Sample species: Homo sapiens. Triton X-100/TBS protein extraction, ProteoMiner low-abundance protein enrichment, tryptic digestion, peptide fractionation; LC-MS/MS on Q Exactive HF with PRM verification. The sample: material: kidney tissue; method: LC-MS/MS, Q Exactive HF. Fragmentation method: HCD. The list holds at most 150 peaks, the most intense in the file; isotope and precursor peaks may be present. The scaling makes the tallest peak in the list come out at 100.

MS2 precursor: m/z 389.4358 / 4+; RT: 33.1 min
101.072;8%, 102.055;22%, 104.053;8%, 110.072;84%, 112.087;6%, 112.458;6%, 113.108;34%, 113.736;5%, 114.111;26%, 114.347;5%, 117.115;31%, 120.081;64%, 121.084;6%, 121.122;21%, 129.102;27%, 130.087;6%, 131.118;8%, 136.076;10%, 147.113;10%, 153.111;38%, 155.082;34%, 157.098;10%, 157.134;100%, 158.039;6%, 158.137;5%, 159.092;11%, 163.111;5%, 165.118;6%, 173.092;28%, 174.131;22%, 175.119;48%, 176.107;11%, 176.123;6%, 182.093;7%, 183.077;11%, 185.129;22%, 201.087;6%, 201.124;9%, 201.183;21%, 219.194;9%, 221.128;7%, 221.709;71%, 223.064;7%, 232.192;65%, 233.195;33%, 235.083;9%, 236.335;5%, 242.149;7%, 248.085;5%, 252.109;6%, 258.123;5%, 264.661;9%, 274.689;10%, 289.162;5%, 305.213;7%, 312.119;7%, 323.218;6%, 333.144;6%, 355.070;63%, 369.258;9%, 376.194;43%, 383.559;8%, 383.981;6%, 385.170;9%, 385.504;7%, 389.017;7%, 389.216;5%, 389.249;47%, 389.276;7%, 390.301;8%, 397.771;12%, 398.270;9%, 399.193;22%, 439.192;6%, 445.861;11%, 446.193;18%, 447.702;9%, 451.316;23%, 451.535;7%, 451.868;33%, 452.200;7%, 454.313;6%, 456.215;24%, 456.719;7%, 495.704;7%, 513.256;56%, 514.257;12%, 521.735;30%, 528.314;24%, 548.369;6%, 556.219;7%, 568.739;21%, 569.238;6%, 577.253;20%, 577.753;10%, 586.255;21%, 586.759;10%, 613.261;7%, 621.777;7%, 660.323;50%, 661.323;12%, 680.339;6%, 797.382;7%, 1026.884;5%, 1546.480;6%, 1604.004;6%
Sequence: ALQAEMNHFHSNR
Estimated confidence: 0.99
Modified residues: none | Chemical formula: C65H99N23O20S | Monoisotopic mass: 1553.7157 Da | Precursor mass error: -1.1 ppm | Taxon: Homo sapiens | Residues whose order the peaks leave open: A1-L2, E5-M6
Fragment annotation: 101.072 (imm(Q)), 102.055 (imm(E)), 104.053 (imm(M)), 110.072 (imm(H)), 112.087 (imm(R-NH3)), 120.081 (imm(F)), 121.084 (imm(F) M+1), 157.134 (a2+), 158.137 (a2+ M+1), 175.119 (y1+), 176.123 (y1+ M+1), 185.129 (b2+), 289.162 (y2+), 376.194 (y3+), 399.193 (y6++), 447.702 (y7-NH3++), 456.215 (y7++), 456.719 (y7++ M+1), 513.256 (y4+), 514.257 (y4+ M+1), 577.253 (y9-H2O++), 577.753 (y9-H2O++ M+1), 586.255 (y9++), 586.759 (y9++ M+1), 613.261 (y10-NH3++), 621.777 (y10++), 660.323 (y5+), 661.323 (y5+ M+1), 797.382 (y6+)